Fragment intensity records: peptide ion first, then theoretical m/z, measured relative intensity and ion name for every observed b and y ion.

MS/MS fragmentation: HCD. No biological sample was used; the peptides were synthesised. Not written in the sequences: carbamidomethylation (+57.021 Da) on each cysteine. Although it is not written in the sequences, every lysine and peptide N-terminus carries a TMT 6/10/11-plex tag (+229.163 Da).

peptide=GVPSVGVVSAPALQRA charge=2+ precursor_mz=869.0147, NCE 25
287.192 6 b1+
374.215 1 y3+
386.260 100 b2+
483.313 1 b3+
570.345 4 b4+
655.389 10 y6+
669.413 11 b5+
676.388 9 y14++
725.922 3 y15++
726.426 7 y7+
813.458 9 y8+
824.491 14 b15++
825.503 8 b7+
912.526 8 y9+
924.572 6 b8+
1011.604 5 b9+
1068.616 11 y11+
1082.641 9 b10+
1167.684 2 y12+
1250.731 1 b12+
1254.716 2 y13+
1351.769 46 y14+

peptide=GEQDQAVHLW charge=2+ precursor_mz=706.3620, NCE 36
205.097 5 y1+
318.181 4 y2+
416.234 5 b2+
455.240 8 y3+
544.293 8 b3+
547.775 15 b8++
604.317 3 b9++
659.320 29 b4+
787.378 36 b5+
858.415 100 b6+
957.484 90 b7+
1094.543 2 b8+

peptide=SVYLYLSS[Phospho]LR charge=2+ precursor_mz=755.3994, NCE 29
175.119 33 y1+
288.203 50 y2+
317.202 17 b1+
416.271 20 b2+
579.334 17 b3+
692.418 100 b4+
855.481 20 b5+
968.565 16 b6+
1055.597 5 b7+